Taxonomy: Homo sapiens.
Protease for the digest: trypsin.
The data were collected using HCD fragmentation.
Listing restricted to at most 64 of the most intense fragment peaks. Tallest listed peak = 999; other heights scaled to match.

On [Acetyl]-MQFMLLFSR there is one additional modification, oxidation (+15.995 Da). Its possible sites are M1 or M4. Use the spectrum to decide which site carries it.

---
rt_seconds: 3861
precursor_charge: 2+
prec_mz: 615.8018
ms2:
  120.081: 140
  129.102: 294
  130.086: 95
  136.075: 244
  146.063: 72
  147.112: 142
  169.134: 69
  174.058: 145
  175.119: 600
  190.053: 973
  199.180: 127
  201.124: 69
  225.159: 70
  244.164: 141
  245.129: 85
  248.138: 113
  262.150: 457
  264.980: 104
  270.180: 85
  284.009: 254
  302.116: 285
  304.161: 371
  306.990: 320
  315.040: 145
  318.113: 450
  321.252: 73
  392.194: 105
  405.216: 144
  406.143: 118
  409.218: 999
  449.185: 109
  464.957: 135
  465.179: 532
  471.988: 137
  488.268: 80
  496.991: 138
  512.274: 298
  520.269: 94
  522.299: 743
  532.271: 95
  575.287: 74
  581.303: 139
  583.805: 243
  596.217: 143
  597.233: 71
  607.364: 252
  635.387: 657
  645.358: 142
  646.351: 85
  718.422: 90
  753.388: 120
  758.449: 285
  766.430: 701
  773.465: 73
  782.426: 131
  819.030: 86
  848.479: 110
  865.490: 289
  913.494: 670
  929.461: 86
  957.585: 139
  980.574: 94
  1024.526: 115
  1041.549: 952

M1 is the modified position, so the peptide reads [Acetyl]-M[Oxidation]QFMLLFSR. Ion(s) b1 at 190.053, y6 at 766.430 and y8 at 1041.549: match for M1, no match for M4.

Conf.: secure, 99%
What each peak is:
ion	m/z
imm. F	120.081
y1	175.119
b1	190.053
internal ML	245.129
y2	262.150
b2	318.113
y3-NH3	392.194
y3	409.218
b3	465.179
y8-H2O++	512.274
y4	522.299
p-CH4SO++	583.805
b4	596.217
y5	635.387
y6	766.430
y7	913.494
y8-NH3	1024.526
y8	1041.549